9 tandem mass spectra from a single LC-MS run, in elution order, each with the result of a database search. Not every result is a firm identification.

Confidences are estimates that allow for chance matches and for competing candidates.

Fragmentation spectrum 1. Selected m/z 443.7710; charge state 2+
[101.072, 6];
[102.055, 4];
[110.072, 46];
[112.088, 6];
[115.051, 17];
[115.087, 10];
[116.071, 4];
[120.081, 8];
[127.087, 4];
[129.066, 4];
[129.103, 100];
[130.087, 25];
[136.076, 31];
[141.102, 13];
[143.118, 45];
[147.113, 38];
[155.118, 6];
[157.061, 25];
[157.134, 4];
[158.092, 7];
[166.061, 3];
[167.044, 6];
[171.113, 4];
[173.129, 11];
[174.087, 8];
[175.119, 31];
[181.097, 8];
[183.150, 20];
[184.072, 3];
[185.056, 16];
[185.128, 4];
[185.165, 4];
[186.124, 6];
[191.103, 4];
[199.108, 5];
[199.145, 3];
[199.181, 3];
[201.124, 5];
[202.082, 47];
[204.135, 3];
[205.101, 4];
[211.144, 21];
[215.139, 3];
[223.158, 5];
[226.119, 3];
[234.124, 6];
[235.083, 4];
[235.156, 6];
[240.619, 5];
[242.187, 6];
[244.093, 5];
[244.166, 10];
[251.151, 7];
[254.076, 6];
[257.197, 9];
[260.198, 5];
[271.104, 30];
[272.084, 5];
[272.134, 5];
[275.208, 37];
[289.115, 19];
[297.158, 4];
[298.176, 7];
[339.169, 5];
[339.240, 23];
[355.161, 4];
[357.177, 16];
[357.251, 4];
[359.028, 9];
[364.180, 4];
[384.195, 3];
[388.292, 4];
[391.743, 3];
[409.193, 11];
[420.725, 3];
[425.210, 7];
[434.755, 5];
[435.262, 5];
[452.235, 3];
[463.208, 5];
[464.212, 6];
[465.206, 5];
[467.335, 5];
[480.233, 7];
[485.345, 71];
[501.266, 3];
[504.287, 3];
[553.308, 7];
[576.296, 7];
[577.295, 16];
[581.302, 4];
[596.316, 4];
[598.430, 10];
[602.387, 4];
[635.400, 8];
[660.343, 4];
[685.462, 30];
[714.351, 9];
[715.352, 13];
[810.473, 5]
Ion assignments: 129.103 y1-H2O+; 130.087 y1-NH3+; 147.113 y1+; 174.087 a2+; 184.072 b2-H2O+; 185.056 b2-NH3+; 202.082 b2+; 257.197 y2-H2O+; 271.104 b3-H2O+; 272.084 b3-NH3+; 275.208 y2+; 289.115 b3+; 298.176 int SLP; 339.240 int PIK; 388.292 y3+; 391.743 y7-NH3++; 435.262 p-NH3++; 467.335 y4-H2O+; 485.345 y4+; 598.430 y5+; 685.462 y6+
Best hit: SNSLPIKK (high, 99%)
Monoisotopic mass: 885.5284 Da
Cleavages seen: 6 of 7
Protein match: Calmin (CLMN, Q96JQ2)
Precursor neutral mass: 885.527 Da

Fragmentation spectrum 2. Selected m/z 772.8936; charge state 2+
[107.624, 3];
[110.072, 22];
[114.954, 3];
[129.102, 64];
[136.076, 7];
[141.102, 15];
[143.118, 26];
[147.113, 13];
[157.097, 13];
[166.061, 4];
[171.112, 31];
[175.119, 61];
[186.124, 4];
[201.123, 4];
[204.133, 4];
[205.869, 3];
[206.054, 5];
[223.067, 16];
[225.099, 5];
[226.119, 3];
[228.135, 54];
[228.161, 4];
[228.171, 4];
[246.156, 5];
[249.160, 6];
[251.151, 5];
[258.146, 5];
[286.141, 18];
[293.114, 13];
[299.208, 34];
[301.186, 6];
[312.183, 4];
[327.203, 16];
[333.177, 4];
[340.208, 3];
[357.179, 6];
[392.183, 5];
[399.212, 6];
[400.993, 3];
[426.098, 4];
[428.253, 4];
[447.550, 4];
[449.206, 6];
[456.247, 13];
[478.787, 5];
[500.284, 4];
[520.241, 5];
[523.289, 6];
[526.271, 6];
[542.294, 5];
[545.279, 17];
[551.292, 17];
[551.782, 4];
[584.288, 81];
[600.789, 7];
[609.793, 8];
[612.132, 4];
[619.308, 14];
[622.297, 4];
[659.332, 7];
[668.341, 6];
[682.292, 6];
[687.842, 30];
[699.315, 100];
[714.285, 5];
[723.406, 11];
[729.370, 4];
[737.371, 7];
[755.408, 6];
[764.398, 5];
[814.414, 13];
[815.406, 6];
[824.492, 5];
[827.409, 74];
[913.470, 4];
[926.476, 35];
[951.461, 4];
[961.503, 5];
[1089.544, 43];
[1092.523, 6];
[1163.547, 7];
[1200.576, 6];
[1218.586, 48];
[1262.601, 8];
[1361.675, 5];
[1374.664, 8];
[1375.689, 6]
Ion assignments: 110.072 immonium H; 129.102 int VG-CO; 136.076 immonium Y; 143.118 a2+; 157.097 int VG; 171.112 b2+; 175.119 y1+; 225.099 int SH; 228.135 b3+; 228.171 int VK; 286.141 int GVE; 293.114 int EY; 299.208 a4+; 312.183 y2+; 327.203 b4+; 392.183 int VEY; 399.212 y3+; 428.253 a5+; 449.206 int GVEY; 456.247 b5+; 545.279 y9++; 584.288 y5+; 600.789 y10-H2O++; 609.793 y10++; 619.308 b6+; 659.332 y11++; 682.292 y6-NH3+; 687.842 y12++; 699.315 y6+; 737.371 y13++; 827.409 y7+; 926.476 y8+; 961.503 b9+; 1089.544 y9+; 1200.576 y10-H2O+; 1218.586 y10+; 1374.664 y12+
Best hit: AVGVEYVKN[+0.9840]GQSHR (high, 99%)
Monoisotopic mass: 1543.7743 Da
Cleavages seen: 12 of 13
Protein match: Choline dehydrogenase, mitochondrial (CHDH, Q8NE62)
Precursor neutral mass: 1543.773 Da

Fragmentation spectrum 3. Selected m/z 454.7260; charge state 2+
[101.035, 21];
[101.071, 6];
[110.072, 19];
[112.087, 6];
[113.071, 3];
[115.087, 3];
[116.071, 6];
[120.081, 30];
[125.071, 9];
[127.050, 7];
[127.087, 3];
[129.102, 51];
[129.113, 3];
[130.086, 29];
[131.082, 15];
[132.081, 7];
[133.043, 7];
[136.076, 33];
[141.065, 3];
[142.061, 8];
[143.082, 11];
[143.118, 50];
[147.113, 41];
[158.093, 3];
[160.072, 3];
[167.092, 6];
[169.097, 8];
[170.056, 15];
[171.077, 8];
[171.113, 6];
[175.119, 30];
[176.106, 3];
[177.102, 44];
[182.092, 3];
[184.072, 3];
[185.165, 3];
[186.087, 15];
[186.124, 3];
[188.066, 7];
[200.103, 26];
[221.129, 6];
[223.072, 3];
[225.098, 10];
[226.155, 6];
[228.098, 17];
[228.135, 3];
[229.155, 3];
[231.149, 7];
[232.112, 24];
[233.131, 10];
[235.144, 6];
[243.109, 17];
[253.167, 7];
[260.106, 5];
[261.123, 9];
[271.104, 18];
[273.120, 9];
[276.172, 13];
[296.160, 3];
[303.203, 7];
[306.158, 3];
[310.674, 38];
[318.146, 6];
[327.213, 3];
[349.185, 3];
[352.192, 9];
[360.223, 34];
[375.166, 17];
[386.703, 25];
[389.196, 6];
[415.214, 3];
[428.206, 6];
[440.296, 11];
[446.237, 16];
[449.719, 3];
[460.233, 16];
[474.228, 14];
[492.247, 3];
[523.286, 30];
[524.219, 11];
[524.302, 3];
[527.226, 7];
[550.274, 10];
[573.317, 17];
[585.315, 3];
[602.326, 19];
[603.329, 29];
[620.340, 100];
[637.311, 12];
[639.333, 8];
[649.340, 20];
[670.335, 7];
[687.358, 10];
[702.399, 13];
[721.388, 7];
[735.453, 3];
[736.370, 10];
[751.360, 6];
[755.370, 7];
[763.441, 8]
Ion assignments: 101.035 b1+; 129.102 y1-H2O+; 130.086 y1-NH3+; 136.076 immonium Y; 147.113 y1+; 160.072 a2+; 170.056 b2-H2O+; 188.066 b2+; 229.155 y2-NH3+; 261.123 a3+; 271.104 b3-H2O+; 303.203 y3+; 310.674 y6++; 318.146 int PYG; 352.192 y7-H2O++; 360.223 y4+; 375.166 int PYGG; 523.286 y5+; 620.340 y6+; 721.388 y7+
Best hit: [+43.0058]-GSTPYGGVK (high, 99%)
Monoisotopic mass: 907.4399 Da
Cleavages seen: 7 of 8
Protein match: Acetyl-CoA acetyltransferase, mitochondrial (ACAT1, P24752)
Precursor neutral mass: 907.437 Da

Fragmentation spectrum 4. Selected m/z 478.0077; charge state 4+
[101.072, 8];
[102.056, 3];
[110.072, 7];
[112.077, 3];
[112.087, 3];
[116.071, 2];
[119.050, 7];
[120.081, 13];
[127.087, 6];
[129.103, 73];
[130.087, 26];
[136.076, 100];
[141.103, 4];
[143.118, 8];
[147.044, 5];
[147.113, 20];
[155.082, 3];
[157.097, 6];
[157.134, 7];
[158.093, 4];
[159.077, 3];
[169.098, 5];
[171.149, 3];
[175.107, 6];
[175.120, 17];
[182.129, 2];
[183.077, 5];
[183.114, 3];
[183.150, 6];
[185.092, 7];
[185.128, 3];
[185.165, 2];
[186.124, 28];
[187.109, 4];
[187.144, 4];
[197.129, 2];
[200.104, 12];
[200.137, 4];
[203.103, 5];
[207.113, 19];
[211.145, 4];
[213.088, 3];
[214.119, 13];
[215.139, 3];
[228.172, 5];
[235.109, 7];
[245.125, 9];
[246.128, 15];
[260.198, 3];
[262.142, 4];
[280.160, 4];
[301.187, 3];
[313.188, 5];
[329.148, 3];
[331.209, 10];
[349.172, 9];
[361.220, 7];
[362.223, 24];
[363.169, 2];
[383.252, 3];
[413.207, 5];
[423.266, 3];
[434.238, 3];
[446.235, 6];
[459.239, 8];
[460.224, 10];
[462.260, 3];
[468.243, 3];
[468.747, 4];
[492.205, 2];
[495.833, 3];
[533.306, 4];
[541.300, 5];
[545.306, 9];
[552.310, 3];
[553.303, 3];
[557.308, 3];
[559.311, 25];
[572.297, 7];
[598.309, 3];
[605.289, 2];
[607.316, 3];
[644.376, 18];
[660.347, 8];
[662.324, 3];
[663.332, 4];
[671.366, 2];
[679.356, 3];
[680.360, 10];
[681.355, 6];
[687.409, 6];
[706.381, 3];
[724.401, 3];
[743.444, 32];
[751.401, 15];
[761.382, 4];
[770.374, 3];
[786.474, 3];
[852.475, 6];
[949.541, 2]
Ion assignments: 101.072 immonium Q; 129.103 y1-H2O+; 130.087 y1-NH3+; 136.076 immonium Y; 147.113 y1+; 207.113 a2+; 235.109 b2+; 262.142 y2+; 280.160 y5++; 349.172 y3+; 363.169 b3+; 413.207 int PLSN[+0.9840]; 462.260 y4+; 541.300 y5-H2O+; 545.306 y10-H2O++; 559.311 y5+; 660.347 y12++; 687.409 y6+; 724.401 y13++; 786.474 y7+; 949.541 y8+
Best hit: YAQVKPDGTYVKPLSN[+0.9840]K (high, 99%)
Monoisotopic mass: 1907.9993 Da
Cleavages seen: 12 of 16
Protein match: Peroxisomal acyl-coenzyme A oxidase 1 (ACOX1, Q15067)
Precursor neutral mass: 1908.002 Da

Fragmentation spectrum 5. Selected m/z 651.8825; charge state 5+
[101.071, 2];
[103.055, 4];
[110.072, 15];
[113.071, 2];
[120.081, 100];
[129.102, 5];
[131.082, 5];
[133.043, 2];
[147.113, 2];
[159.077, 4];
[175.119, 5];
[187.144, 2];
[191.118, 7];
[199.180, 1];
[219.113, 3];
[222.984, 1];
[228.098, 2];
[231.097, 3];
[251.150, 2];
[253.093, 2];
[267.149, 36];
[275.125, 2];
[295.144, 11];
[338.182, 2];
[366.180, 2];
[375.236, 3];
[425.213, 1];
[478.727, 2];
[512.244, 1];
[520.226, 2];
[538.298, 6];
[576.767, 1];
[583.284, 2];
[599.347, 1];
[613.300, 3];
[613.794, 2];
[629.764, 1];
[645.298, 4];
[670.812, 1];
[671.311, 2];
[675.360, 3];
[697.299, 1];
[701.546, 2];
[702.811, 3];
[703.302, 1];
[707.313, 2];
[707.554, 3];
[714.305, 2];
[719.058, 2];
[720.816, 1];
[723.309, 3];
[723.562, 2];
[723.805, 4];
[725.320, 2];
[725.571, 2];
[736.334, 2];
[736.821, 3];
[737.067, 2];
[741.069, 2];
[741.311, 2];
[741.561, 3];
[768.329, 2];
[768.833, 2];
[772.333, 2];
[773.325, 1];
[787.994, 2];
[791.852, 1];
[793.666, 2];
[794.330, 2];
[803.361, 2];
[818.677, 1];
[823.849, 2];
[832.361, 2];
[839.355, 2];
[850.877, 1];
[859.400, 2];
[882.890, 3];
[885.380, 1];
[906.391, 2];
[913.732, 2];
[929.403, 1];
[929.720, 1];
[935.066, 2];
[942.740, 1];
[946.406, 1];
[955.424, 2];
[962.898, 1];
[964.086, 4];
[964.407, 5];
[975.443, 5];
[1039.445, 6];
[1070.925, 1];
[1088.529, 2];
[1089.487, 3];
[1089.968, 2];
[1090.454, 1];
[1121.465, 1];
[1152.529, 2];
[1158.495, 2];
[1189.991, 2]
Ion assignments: 101.071 immonium Q; 110.072 immonium H; 120.081 immonium F; 131.082 int AS-CO; 133.043 immonium C(cam); 159.077 int AS; 175.119 y1+; 191.118 int FA-CO; 219.113 int FA; 251.150 int LH; 253.093 int DH; 267.149 a2+; 275.125 int HH; 295.144 b2+; 338.182 y5++; 366.180 b3+; 375.236 y3+; 425.213 int SSLH; 520.226 y8++; 538.298 y4+; 576.767 y9++; 613.300 y10-CH4SO++; 645.298 y10++; 670.812 y11-CH4SO++; 671.311 y11-CH4SO++ M+1; 675.360 y5+; 702.811 y11++; 736.334 y12-CH4SO++; 768.329 y12++; 768.833 y12++ M+1; 793.666 y19+++; 823.849 y13-NH3++; 832.361 y13++; 839.355 y20+++; 859.400 b8-H2O+; 882.890 y14++; 935.066 y23+++; 962.898 y15++; 964.086 y24+++; 964.407 y7-H2O+; 975.443 y8-CH4SO+; 1039.445 y8+; 1070.925 y17++; 1088.529 y9-CH4SO+; 1121.465 y18++; 1152.529 y9+; 1189.991 y19++
Best hit: FFASSSLHHTSEC[+57.0215]TQMDHLGC[+57.0215]M[+15.9949]HYTVR (high, 99%)
Monoisotopic mass: 3254.3790 Da
Cleavages seen: 19 of 26
Protein match: 2-aminomuconic semialdehyde dehydrogenase (ALDH8A1, Q9H2A2)
Precursor neutral mass: 3254.376 Da

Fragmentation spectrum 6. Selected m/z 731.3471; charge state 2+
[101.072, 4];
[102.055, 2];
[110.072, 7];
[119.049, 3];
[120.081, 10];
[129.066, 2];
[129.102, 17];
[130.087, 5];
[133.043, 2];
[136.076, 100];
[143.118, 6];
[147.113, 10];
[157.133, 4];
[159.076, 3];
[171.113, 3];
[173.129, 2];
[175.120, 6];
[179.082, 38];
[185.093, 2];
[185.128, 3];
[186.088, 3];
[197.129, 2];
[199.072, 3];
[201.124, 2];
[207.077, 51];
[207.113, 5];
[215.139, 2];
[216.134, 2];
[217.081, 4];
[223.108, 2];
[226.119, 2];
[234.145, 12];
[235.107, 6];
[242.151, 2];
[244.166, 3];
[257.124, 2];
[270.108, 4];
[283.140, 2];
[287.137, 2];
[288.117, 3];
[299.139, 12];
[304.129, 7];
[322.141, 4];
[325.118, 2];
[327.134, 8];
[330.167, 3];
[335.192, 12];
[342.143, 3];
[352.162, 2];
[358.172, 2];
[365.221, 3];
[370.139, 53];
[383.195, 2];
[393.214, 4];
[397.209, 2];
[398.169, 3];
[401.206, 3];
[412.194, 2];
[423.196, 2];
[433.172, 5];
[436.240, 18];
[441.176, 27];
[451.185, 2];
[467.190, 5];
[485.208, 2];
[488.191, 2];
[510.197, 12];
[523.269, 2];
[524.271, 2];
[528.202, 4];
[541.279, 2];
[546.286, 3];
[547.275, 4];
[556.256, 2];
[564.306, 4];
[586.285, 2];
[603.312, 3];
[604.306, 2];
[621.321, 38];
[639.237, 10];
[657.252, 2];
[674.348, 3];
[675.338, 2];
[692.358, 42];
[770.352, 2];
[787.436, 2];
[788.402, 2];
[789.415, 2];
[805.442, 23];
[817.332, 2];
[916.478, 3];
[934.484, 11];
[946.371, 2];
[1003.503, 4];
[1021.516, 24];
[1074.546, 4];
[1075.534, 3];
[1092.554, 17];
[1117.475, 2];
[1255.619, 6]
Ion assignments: 101.072 immonium Q; 102.055 immonium E; 129.066 int AG; 129.102 y1-H2O+; 130.087 y1-NH3+; 136.076 immonium Y; 147.113 y1+; 157.133 int IA-CO; 159.076 int AS; 179.082 a1+; 185.128 int IA; 186.088 int GQ; 199.072 int SE-H2O; 207.077 b1+; 207.113 int YA-CO; 216.134 y2-H2O+; 217.081 int SE; 234.145 y2+; 235.107 int YA; 242.151 int IAG; 257.124 int AGQ; 270.108 int ASE-H2O; 287.137 int GQT; 288.117 int ASE; 304.129 int YAS-H2O; 322.141 int YAS; 330.167 int SEI; 335.192 y3+; 342.143 a2+; 358.172 int AGQT; 370.139 b2+; 401.206 int ASEI; 436.240 y4+; 441.176 b3+; 451.185 int YASE; 510.197 b4-H2O+; 546.286 y5-H2O+; 547.275 y5-NH3+; 603.312 y6-H2O+; 621.321 y6+; 639.237 b5-H2O+; 657.252 b5+; 674.348 y7-H2O+; 692.358 y7+; 787.436 y8-H2O+; 805.442 y8+; 916.478 y9-H2O+; 934.484 y9+; 1003.503 y10-H2O+; 1021.516 y10+; 1074.546 y11-H2O+; 1075.534 y11-NH3+; 1092.554 y11+; 1255.619 y12+
Best hit: [+43.0058]-YYASEIAGQTTSK (high, 99%)
Monoisotopic mass: 1460.6783 Da
Cleavages seen: 11 of 12
Protein match: Short/branched chain specific acyl-CoA dehydrogenase, mitochondrial (ACADSB, P45954)
Precursor neutral mass: 1460.680 Da

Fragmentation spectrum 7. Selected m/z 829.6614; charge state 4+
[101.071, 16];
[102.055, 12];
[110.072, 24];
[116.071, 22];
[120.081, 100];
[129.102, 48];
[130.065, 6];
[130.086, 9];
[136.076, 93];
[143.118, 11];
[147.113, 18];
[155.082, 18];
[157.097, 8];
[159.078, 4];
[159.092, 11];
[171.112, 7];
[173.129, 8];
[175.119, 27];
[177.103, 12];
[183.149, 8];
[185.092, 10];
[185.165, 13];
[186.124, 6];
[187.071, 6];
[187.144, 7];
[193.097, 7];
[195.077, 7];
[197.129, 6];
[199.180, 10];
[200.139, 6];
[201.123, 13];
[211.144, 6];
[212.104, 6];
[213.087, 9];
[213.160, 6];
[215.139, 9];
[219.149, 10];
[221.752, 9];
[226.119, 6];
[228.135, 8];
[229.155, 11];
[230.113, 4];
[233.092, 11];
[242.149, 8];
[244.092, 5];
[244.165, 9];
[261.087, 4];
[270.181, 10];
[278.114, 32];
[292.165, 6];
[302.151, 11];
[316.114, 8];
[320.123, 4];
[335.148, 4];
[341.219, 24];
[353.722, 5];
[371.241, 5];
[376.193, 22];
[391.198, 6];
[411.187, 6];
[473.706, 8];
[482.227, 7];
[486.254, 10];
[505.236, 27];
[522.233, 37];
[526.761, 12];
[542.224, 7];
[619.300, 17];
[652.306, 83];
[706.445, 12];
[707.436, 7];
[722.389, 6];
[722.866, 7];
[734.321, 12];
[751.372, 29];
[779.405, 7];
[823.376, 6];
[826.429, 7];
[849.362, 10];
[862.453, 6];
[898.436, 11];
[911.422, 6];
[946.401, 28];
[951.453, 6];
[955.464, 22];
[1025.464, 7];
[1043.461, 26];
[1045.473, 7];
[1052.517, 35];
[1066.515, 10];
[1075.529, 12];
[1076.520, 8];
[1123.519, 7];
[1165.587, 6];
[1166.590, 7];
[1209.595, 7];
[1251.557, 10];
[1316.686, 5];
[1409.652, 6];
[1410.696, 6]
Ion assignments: 101.071 immonium Q; 102.055 a1+; 110.072 immonium H; 120.081 immonium F; 159.078 a2+; 175.119 y1+; 187.071 b2+; 302.151 int PGF; 316.114 b3+; 376.193 y3+; 411.187 b4-H2O+; 482.227 b5-H2O+; 486.254 int LKED; 505.236 y4+; 526.761 y9++; 652.306 y5+; 751.372 y6+; 898.436 y7+; 951.453 b9+; 955.464 y8+; 1052.517 y9+; 1066.515 b20-H2O++; 1075.529 b20++; 1251.557 b12+
Best hit: EGEIAIHNSDGQQATILKEDLPGFVFESNR selected as M+1 (medium, 75%); else EGEIAIHNSDGQQ[+0.9840]ATILKEDLPGFVFESNR (very low, 10%)
The 1 Da shift has two readings: isotope or deamidation.
Protein match: E3 ubiquitin-protein ligase HECTD1 (HECTD1, Q9ULT8)
Precursor neutral mass: 3314.616 Da (M+1 peak)

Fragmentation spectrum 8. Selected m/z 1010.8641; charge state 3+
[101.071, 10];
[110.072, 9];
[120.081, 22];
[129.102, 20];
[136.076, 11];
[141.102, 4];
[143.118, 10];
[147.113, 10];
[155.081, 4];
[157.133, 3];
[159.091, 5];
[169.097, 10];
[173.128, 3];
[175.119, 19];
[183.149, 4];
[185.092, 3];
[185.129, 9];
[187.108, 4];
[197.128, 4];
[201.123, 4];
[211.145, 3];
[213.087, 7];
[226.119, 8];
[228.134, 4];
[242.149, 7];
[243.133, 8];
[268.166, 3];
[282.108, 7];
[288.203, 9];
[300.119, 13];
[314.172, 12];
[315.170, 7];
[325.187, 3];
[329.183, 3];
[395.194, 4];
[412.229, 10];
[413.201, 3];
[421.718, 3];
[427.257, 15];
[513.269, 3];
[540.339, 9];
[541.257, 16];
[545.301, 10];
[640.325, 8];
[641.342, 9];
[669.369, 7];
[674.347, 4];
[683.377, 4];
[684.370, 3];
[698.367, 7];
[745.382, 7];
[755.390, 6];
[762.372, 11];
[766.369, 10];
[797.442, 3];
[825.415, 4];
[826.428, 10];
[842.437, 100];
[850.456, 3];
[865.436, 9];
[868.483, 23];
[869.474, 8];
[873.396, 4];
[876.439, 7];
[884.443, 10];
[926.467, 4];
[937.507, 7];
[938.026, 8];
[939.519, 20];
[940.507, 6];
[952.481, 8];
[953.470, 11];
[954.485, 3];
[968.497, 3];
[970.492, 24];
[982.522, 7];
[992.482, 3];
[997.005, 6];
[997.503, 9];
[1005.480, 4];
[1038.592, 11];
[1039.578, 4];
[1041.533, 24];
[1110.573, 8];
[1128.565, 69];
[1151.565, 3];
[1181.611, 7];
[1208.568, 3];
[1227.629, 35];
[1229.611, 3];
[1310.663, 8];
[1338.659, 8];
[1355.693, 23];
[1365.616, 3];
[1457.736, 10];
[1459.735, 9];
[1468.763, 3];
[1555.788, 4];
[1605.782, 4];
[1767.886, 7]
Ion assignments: 101.071 immonium Q; 141.102 int PA-CO; 155.081 int GP; 157.133 a2+; 169.097 int PA; 173.128 int SL-CO; 175.119 y1+; 185.092 int PD-CO; 185.129 b2+; 187.108 int VS; 201.123 int SL; 213.087 int PD; 226.119 int QP; 228.134 int QV; 242.149 int LQ; 243.133 int LE; 282.108 int PDS-H2O; 288.203 y2+; 300.119 int PDS; 314.172 b3+; 325.187 int AVGP; 329.183 int SLQ; 413.201 y7-NH3++; 421.718 y7++; 427.257 b4+; 540.339 b5+; 545.301 y4+; 669.369 b6+; 674.347 y5+; 745.382 y6+; 797.442 b7+; 825.415 y7-NH3+; 842.437 y7+; 850.456 b8-H2O+; 868.483 b8+; 884.443 y16++; 939.519 b9+; 952.481 y8-H2O+; 953.470 y8-NH3+; 968.497 y18++; 970.492 y8+; 997.005 y19++; 997.503 y19++ M+1; 1038.592 b10+; 1041.533 y9+; 1110.573 y10-H2O+; 1128.565 y10+; 1181.611 y23++; 1227.629 y11+; 1338.659 y12-NH3+; 1355.693 y12+; 1457.736 b15-H2O+; 1468.763 y13+; 1555.788 y14+; 1767.886 y16+
Best hit: ALELLEQAAVGPAPDSLQVSAQPAEQELR (high, 99%)
Monoisotopic mass: 3029.5669 Da
Cleavages seen: 24 of 28
Protein match: Rab-interacting lysosomal protein (RILP, Q96NA2)
Precursor neutral mass: 3029.570 Da

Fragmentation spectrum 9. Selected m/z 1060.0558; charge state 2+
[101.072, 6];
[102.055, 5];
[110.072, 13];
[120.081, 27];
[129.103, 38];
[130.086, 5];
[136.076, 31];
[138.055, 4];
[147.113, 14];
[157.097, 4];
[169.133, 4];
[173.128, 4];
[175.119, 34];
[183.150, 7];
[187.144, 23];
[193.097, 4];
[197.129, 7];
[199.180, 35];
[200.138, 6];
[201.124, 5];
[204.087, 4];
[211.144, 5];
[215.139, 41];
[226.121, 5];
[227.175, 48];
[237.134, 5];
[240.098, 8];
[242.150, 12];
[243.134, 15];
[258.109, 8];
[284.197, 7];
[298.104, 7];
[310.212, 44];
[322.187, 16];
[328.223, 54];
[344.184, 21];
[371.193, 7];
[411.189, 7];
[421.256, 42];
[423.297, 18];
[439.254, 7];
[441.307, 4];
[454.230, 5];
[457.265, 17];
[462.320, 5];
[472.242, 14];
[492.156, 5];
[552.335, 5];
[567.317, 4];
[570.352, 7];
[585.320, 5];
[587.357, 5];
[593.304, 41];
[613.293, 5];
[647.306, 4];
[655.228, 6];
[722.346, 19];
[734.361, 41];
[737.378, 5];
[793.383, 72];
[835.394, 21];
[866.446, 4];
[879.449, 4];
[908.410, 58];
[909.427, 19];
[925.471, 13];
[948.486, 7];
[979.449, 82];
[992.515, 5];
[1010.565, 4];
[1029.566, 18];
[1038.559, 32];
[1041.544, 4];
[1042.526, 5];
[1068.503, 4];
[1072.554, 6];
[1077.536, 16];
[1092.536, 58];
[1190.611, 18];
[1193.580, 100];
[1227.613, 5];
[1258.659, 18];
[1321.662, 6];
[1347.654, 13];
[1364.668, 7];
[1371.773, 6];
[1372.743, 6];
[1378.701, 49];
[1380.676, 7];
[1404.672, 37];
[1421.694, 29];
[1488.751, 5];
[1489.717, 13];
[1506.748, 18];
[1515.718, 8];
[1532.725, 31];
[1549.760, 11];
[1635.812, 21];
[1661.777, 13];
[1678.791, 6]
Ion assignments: 101.072 immonium Q; 102.055 immonium E; 120.081 immonium F; 175.119 y1+; 187.144 int IT-CO; 197.129 int IT-H2O; 199.180 a2+; 215.139 int IT; 227.175 b2+; 240.098 int EQ-H2O; 243.134 int LE; 258.109 int EQ; 310.212 b3-H2O+; 322.187 y2+; 328.223 b3+; 344.184 int TLE; 371.193 int LEQ; 421.256 y3+; 423.297 b4-H2O+; 441.307 b4+; 457.265 int ITLE; 472.242 int TLEQ; 552.335 b5-H2O+; 570.352 b5+; 593.304 y5+; 722.346 y6+; 793.383 y7+; 908.410 y8+; 979.449 y9+; 1092.536 y10+; 1193.580 y11+; 1347.654 y12-NH3+; 1364.668 y12+; 1404.672 y13-NH3+; 1421.694 y13+; 1532.725 y14-NH3+; 1549.760 y14+; 1661.777 y15-NH3+; 1678.791 y15+
Best hit: LITLEQGK[+43.0058]TLADAEGDVFR (high, 99%)
Monoisotopic mass: 2118.0957 Da
Cleavages seen: 16 of 18
Protein match: Methylmalonate-semialdehyde/malonate-semialdehyde dehydrogenase [acylating], mitochondrial (ALDH6A1, Q02252)
Precursor neutral mass: 2118.097 Da

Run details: Sampled organism(s): Homo sapiens. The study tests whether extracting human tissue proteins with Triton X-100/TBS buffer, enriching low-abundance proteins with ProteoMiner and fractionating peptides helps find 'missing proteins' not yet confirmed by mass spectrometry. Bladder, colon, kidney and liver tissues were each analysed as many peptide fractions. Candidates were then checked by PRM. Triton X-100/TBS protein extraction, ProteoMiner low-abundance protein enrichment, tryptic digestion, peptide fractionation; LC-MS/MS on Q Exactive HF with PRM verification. Sample conditions: material: liver tissue; method: LC-MS/MS, Q Exactive HF. Protease used: trypsin. Fragmentation technique: HCD.